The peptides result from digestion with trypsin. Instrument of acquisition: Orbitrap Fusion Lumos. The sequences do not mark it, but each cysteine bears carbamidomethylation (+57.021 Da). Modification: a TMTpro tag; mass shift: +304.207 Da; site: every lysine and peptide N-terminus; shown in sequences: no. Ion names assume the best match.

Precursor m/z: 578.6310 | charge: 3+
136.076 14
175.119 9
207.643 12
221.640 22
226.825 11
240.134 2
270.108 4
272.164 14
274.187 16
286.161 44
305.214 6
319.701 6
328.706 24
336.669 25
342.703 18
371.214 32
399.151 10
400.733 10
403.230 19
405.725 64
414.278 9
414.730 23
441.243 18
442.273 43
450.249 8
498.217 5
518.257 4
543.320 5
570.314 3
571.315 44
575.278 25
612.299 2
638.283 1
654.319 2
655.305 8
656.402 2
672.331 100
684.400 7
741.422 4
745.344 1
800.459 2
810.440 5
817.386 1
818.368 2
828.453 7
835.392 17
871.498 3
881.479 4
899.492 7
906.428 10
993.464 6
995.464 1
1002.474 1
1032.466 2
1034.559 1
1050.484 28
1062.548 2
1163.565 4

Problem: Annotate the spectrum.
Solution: 175.119 y1; 274.187 y2; 403.230 y3; 518.257 y4; 575.278 y5; 672.331 y6; 336.669 y6^2+; 835.392 y7; 906.428 y8; 993.464 y9; 1050.484 y10; 1163.565 y11; 442.273 b1; 221.640 b1^2+; 571.315 b2; 286.161 b2^2+; 684.400 b3; 342.703 b3^2+; 741.422 b4; 371.214 b4^2+; 828.453 b5; 414.730 b5^2+; 899.492 b6; 450.249 b6^2+; 1062.548 b7; 654.319 y6-H2O; 655.305 y6-NH3; 817.386 y7-H2O; 818.368 y7-NH3; 1032.466 y10-H2O; 810.440 b5-H2O; 405.725 b5-H2O^2+; 881.479 b6-H2O; 441.243 b6-H2O^2+; 414.278 a1; 543.320 a2; 656.402 a3; 800.459 a5; 871.498 a6; 1034.559 a7; 270.108 internal PGD; 399.151 internal PGDE; 498.217 internal PGDEV; 136.076 Imm-Y; 305.214 intact tag

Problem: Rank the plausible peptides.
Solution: HEIGSAYPGDEVR
ID confidence: secure
Other candidates: n/a

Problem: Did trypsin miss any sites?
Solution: No missed cleavages.